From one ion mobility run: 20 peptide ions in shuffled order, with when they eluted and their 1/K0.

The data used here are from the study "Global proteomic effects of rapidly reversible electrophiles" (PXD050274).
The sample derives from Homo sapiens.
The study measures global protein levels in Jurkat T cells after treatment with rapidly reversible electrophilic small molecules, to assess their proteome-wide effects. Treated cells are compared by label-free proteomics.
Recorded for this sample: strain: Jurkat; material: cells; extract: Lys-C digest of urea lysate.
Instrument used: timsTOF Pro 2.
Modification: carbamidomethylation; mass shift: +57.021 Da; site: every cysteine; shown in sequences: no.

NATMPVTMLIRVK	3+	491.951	36.0	0.831
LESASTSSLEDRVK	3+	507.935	22.0	0.817
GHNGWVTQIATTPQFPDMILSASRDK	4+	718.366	40.7	0.970
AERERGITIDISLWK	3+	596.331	35.7	0.825
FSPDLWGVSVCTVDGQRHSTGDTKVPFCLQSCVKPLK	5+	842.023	37.5	1.070
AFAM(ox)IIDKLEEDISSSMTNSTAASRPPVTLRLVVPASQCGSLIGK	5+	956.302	50.6	1.124
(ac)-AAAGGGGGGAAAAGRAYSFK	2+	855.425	25.6	1.160
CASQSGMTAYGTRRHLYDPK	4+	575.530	19.9	0.852
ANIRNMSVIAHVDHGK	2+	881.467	21.7	1.103
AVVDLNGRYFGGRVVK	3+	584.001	28.3	0.849
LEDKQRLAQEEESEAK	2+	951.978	17.3	1.130
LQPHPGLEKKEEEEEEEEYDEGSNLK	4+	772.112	22.9	0.959
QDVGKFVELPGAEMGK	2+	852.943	32.4	1.063
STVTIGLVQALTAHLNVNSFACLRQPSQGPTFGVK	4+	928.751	48.6	1.097
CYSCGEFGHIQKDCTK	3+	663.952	20.3	0.890
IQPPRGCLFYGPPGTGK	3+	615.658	29.9	0.853
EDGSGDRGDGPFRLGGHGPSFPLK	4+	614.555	30.9	0.916
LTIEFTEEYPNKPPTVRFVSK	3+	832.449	35.6	0.995
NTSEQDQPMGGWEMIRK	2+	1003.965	29.9	1.142
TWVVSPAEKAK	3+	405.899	22.8	0.750